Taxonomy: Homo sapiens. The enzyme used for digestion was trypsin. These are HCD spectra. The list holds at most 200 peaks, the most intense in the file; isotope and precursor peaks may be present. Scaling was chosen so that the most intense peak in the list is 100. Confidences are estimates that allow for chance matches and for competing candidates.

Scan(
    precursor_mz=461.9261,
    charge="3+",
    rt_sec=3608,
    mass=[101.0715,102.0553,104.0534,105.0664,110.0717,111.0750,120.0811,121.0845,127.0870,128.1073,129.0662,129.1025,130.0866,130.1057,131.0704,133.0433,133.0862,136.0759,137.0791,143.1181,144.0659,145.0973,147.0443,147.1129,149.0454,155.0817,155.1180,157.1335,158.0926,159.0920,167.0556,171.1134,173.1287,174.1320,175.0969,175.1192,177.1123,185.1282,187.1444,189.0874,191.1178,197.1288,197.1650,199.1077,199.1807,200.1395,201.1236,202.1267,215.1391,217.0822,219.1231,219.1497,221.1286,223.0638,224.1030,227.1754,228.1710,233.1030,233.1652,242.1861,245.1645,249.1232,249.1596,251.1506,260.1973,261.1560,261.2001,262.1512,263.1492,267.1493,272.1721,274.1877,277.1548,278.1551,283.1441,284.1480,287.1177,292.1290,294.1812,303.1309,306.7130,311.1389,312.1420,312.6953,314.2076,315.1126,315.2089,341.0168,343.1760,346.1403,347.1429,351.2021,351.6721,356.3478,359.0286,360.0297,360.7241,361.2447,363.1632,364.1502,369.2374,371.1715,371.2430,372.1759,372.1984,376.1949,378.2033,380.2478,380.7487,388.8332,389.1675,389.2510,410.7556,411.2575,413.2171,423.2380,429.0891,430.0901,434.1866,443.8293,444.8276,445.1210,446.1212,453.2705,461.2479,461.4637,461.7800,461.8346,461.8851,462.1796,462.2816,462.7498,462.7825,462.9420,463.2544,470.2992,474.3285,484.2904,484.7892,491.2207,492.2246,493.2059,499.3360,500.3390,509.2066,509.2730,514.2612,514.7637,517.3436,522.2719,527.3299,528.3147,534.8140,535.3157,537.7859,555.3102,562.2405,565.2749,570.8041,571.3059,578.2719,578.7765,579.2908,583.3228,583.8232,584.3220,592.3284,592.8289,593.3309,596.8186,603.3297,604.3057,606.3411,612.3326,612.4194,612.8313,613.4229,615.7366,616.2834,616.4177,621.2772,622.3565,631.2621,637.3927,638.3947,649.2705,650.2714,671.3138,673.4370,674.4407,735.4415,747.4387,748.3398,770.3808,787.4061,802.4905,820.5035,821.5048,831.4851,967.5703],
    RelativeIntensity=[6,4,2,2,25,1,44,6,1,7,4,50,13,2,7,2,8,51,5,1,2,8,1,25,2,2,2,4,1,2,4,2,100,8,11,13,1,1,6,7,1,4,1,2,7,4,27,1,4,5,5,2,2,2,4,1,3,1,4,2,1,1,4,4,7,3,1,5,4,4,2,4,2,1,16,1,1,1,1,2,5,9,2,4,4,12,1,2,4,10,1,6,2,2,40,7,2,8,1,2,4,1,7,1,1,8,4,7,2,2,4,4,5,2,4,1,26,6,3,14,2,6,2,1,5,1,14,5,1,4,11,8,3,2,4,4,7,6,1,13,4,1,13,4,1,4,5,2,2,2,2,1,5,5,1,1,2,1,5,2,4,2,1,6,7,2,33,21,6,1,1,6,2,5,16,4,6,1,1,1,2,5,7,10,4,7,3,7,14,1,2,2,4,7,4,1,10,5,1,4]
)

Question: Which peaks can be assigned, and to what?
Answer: 147.1129 [y1], 389.2510 [y3], 517.3436 [y4], 616.4177 [y5], 673.4370 [y6], 820.5035 [y7], 410.7556 [y7(2+)], 967.5703 [y8], 484.2904 [y8(2+)], 534.8140 [y9(2+)], 592.3284 [y10(2+)], 201.1236 [b2], 129.1025 [y1-H2O], 130.0866 [y1-NH3], 371.2430 [y3-H2O], 499.3360 [y4-H2O], 583.3228 [y10-H2O(2+)], 173.1287 [a2], 346.1403 [internal DTF-H2O], 364.1502 [internal DTF], 120.0811 [imm F], 121.0845 [imm F M+1], 130.1057 [y1-H2O M+1], 174.1320 [a2 M+1], 202.1267 [b2 M+1], 347.1429 [internal DTF-H2O M+1], 411.2575 [y7(2+) M+1], 484.7892 [y8(2+) M+1], 500.3390 [y4-H2O M+1], 535.3157 [y9(2+) M+1], 583.8232 [y10-H2O(2+) M+1], 584.3220 [y10-H2O(2+) M+2], 592.8289 [y10(2+) M+1], 593.3309 [y10(2+) M+2], 674.4407 [y6 M+1], 821.5048 [y7 M+1]

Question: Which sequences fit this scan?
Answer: {"SIDTFFGVKNKK": "99%"}